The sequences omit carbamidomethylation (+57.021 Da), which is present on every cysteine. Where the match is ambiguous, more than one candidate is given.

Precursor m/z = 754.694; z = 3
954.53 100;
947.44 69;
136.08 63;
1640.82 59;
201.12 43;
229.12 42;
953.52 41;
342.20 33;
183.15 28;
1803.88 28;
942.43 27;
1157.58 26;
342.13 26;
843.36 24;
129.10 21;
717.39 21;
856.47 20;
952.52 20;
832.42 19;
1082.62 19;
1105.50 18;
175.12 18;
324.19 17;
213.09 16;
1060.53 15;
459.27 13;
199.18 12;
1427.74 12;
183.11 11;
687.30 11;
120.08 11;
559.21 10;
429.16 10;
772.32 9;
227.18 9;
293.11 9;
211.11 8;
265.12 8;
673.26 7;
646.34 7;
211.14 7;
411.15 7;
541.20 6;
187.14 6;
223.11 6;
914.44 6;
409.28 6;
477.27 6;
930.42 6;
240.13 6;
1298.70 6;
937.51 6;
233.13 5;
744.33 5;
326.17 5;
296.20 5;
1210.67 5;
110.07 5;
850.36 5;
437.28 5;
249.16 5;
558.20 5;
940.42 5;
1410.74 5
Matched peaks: 175.12 (y1 +R); 717.39 (y6); 832.42 (y7 +D); 947.44 (y8 +N[Deamidated]); 1060.53 (y9 +I); 1157.58 (y10 +P); 293.11 (b2 +YE); 673.26 (b6); 843.36 (b8 +VA); 942.43 (b9 +V); 1105.50 (b10 +Y); 930.42 (b17++); 265.12 (a2); 914.44 (a9); 324.19 (int. LVE-H2O); 342.20 (int. LVE); 110.07 (H immonium); 136.08 (Y immonium)
Candidate: YEAGDHVAVYPIN[Deamidated]DSNLVER - very strong, 99%
Calculated mass: 2261.0600 Da | Bond coverage: 11 of 19

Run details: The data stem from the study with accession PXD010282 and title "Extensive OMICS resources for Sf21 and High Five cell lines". Species listed for the study: Spodoptera frugiperda and Trichoplusia ni. Recorded for this sample: strain: Sf21; material: cells; extract: tryptic peptides, high pH reversed-phase prefractionated; method: MaxQuant Andromeda peak list, HCD FTMS. Proteins were subjected to digestion with trypsin. Processing: isotope clusters collapsed and converted to charge 1; other peaks left as measured.